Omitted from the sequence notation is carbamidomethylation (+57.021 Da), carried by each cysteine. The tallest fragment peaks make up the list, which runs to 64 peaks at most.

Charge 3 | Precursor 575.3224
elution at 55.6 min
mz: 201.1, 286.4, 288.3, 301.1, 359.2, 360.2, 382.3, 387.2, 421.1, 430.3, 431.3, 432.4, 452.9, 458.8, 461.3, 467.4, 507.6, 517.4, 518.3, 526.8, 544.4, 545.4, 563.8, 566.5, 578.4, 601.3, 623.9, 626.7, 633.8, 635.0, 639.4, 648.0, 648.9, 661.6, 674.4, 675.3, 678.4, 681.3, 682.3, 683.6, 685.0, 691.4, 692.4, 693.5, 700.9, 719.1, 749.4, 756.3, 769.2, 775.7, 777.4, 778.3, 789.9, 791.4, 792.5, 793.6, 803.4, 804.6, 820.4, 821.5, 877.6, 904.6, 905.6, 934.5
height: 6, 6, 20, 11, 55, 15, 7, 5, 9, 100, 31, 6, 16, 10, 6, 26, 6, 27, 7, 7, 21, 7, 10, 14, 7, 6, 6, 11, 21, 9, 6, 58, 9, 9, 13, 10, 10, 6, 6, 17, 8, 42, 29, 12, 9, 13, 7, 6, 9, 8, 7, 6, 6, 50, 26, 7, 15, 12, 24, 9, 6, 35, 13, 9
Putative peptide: VAVVHN(deam)GIIENFAALR (80%)
Measured neutral mass: 1722.945 Da
Fragment matches: 288.3 [y2], 359.2 [y3], 360.2 [y3 13C], 387.2 [b8-H2O++], 430.3 [y4], 431.3 [y4 13C], 452.9 [b9++ or y12+++], 467.4 [y8++], 517.4 [b10++], 648.0 [b12++], 674.4 [y6-NH3 or b13-H2O++], 678.4 [b7 or y12++], 683.6 [b13++], 691.4 [y6], 719.1 [b14++ or y13-H2O++], 775.7 [b15++], 777.4 [y14++], 791.4 [b8], 792.5 [b8 13C], 803.4 [y7-NH3], 820.4 [y7], 821.5 [y7 13C], 904.6 [b9], 905.6 [b9 13C]

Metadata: The sample is from Cutibacterium granulosum DSM 20700. Cleavage enzyme: trypsin. Instrument used: Orbitrap Fusion Lumos. Fragmentation used: CID. Fragments were measured at unit resolution, so match them within 0.5 m/z.